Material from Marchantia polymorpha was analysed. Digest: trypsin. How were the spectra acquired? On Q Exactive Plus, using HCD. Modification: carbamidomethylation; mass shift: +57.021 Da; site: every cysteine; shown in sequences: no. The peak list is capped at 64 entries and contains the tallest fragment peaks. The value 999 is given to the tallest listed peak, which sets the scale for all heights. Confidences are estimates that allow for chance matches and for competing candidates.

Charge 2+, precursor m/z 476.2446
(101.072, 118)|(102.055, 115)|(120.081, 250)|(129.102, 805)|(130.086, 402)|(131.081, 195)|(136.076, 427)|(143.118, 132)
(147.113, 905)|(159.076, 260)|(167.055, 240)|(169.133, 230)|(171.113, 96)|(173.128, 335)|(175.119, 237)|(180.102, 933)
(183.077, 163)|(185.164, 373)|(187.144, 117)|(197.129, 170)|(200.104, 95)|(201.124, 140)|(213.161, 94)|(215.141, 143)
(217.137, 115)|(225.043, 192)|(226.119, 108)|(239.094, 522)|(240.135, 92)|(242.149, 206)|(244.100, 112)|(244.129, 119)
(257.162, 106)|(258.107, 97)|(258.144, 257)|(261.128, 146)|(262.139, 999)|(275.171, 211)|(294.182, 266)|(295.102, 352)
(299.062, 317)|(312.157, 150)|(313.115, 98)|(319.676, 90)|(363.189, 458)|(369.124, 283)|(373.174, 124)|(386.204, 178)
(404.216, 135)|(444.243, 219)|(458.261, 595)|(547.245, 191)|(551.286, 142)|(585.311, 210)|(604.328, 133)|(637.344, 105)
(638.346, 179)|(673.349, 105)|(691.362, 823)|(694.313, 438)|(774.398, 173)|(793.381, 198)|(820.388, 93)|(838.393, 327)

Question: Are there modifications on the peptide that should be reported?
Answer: Yes. Modification(s): oxidation on M2.

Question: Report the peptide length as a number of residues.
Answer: Peptide length = 8 residues.

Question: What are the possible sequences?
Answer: IM(+15.99)SSIEQK (confidence 99%)

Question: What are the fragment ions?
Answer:
- 147.113: y1+
- 275.171: y2+
- 404.216: y3+
- 604.328: y5+
- 691.362: y6+
- 838.393: y7+
- 261.128: b2+
- 129.102: y1-H2O+
- 130.086: y1-NH3+
- 257.162: y2-H2O+
- 258.144: y2-NH3+
- 386.204: y3-H2O+
- 673.349: y6-H2O+
- 774.398: y7-CH4SO+
- 820.388: y7-H2O+
- 197.129: b2-CH4SO+
- 444.243: prec-CH4SO++
- 101.072: immonium Q
- 102.055: immonium E

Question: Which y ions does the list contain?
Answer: y1, y2, y3, y5, y6 and y7.

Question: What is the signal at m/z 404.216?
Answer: m/z 404.216 is identified as y3+, representing the last 3 residues (EQK), charge 1+.